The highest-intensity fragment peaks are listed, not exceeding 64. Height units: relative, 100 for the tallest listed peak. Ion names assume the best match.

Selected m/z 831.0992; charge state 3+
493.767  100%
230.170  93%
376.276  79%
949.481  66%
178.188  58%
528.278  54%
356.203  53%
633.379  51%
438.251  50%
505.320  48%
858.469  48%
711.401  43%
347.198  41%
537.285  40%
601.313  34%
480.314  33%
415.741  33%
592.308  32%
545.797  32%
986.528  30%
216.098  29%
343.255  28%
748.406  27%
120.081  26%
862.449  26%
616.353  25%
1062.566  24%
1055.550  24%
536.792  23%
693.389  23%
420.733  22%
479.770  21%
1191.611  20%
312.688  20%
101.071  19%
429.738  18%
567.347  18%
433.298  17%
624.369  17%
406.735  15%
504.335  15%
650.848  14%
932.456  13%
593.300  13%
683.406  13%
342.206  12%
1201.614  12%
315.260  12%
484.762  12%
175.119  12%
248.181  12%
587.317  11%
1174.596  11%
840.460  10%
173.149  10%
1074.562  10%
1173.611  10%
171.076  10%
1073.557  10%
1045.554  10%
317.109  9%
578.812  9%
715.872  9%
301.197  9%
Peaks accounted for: 493.767 (b7²⁺) | 230.170 (whole tag) | 376.276 (y1) | 949.481 (y6) | 528.278 (b8-H2O²⁺) | 356.203 (b5²⁺) | 633.379 (y3) | 505.320 (y2) | 858.469 (b6) | 711.401 (b5) | 347.198 (b5-H2O²⁺) | 537.285 (b8²⁺) | 601.313 (b9²⁺) | 480.314 (b2) | 592.308 (b9-H2O²⁺) | 986.528 (b7) | 216.098 (int. QS) | 343.255 (b1) | 748.406 (y4) | 120.081 (Imm-F) | 862.449 (y5) | 616.353 (y3-NH3) | 1062.566 (y7) | 1055.550 (b8-H2O) | 693.389 (b5-H2O) | 420.733 (b6-H2O²⁺) | 1191.611 (y8) | 312.688 (b4²⁺) | 101.071 (Imm-Q) | 429.738 (b6²⁺) | 567.347 (b3) | 624.369 (b4) | 650.848 (b10²⁺) | 932.456 (y6-NH3) | 683.406 (a5) | 342.206 (int. VEL) | 1201.614 (b9) | 315.260 (a1) | 484.762 (b7-H2O²⁺) | 840.460 (b6-H2O) | 1074.562 (b8 13C) | 1073.557 (b8) | 317.109 (int. SND)
Rank 1: [TMT6plex]-IHSGSFQSQVELSNDQEK[TMT6plex] 0.99
Formula: C101[13C]8H173N27[15N]2O37
Share of listed intensity explained: 77%
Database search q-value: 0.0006
Observed mass: 2490.276 Da
Order taken from the database: none

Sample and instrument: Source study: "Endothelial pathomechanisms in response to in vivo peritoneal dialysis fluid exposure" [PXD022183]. Taxonomy: Homo sapiens. Micro-dissected arteriolar rings lysed in urea/thiourea/CHAPS buffer, FASP tryptic digestion, TMT 10-plex labelling, pooled, high-pH reverse-phase offline fractionation, low-pH nano-LC-MS/MS with data-dependent top-15 HCD on Orbitrap. Peptides were produced with trypsin as the protease. The instrument in this experiment was Q Exactive; ions were fragmented by HCD.